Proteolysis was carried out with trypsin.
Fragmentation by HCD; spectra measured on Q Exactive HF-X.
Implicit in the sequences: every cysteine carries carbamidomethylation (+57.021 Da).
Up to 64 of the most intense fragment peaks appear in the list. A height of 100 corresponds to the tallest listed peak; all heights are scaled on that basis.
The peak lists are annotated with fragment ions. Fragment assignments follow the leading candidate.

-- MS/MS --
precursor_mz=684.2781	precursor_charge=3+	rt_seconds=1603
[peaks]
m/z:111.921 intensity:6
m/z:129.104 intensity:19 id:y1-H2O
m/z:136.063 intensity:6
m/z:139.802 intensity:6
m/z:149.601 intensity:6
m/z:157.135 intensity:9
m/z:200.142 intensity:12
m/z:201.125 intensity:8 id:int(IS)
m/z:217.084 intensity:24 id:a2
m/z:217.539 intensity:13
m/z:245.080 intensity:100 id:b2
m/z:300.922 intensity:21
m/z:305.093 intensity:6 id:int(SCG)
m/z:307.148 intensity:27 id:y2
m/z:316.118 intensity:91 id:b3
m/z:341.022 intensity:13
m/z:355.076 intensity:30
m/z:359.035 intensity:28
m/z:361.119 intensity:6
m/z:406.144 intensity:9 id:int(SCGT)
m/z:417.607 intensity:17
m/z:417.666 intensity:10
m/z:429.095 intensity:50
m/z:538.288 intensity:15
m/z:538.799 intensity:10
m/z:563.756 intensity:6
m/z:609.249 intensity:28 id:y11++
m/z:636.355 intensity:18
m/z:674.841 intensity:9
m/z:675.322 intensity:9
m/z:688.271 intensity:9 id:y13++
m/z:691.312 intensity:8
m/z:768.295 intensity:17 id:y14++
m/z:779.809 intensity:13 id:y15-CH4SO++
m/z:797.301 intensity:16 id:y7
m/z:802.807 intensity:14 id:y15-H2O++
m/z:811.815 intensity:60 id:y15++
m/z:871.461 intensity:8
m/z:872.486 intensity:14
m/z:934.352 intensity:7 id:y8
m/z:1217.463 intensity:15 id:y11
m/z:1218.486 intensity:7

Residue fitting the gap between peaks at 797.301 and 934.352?
Gap 137.051: histidine (H), residue mass 137.059.

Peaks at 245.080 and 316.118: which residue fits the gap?
Delta = 71.038; match: alanine (A) (residue mass 71.037).

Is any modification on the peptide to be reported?
Yes. On the peptide: oxidation on M16.

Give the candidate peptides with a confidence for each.
DEAISCGTPDAHGGNM[Oxidation]DCK (99%)

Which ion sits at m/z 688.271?
The peak at m/z 688.271 is the ion y13++, which here means the last 13 residues (GTPDAHGGNMDCK), charge 2+.

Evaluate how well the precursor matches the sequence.
Theory gives m/z 684.2682; the error is then +14.5 ppm.

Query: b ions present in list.
b2 and b3.